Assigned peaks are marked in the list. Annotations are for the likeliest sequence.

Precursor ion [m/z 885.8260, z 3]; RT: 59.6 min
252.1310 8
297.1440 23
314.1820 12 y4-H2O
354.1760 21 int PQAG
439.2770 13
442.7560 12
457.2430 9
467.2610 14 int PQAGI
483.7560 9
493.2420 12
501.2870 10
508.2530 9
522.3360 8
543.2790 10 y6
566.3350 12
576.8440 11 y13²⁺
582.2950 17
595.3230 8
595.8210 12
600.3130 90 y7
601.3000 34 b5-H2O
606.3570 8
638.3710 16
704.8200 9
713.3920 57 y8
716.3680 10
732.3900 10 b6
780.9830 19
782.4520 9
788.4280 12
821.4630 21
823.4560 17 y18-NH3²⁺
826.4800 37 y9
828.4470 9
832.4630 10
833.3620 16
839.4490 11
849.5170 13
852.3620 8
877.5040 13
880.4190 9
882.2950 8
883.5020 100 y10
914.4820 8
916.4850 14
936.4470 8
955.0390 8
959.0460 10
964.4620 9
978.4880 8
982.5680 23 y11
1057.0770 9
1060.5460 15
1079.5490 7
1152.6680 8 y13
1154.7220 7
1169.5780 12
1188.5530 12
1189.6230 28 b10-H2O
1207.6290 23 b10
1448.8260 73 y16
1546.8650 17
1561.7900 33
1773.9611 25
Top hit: LLYDNLNFTLPQAGIVGIIGPNGAGK
Reliability: good, 90%
Molecular formula: C122H195N31O35; Intensity explained: 50%; Order not shown by the fragments: L1-L6, N7-L10, P11-A13, G14-I15, P21-K26

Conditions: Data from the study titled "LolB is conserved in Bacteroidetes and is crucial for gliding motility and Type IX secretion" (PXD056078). organism=Flavobacterium johnsoniae. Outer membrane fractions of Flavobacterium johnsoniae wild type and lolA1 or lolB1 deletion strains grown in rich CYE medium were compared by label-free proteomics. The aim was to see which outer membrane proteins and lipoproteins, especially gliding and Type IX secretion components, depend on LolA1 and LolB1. The peptides come from proteins digested with trypsin. The data come from timsTOF Pro.